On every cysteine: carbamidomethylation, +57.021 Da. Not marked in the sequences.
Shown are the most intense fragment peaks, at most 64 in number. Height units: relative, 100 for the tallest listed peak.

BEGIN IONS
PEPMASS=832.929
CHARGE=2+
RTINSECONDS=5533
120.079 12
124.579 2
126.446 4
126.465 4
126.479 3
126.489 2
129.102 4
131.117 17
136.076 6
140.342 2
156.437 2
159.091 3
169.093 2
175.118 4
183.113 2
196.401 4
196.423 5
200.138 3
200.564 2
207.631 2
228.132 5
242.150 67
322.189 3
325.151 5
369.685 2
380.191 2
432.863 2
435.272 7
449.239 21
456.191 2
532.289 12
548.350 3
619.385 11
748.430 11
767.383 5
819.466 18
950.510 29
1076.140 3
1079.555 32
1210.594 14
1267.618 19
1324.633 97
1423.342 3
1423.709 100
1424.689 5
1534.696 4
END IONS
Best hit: IQVGGMEMAEALLFR (99%)
PTMs: none
Elemental formula: C73H121N19O21S2
Bond coverage: 13 of 14
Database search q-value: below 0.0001
Protein: Ubiquitin carboxyl-terminal hydrolase (SMACR_03503, A0A8S8ZLP3)
Protein positions: 437-451
Neutral mass: 1663.843 Da
Order not shown by the fragments: I1-Q2
Annotated peaks:
120.08  imm F
175.12  y1
200.14  int. QV-CO
228.13  int. QV
242.15  b2
322.19  y2
435.27  y3
548.35  y4
619.39  y5
748.43  y6
767.38  y14-H2O^2
819.47  y7
950.51  y8
1079.56  y9
1210.59  y10
1267.62  y11
1324.63  y12
1423.71  y13

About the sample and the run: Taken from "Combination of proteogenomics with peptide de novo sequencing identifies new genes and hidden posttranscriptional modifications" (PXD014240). The sample originates from Sordaria macrospora. Cleaved with trypsin.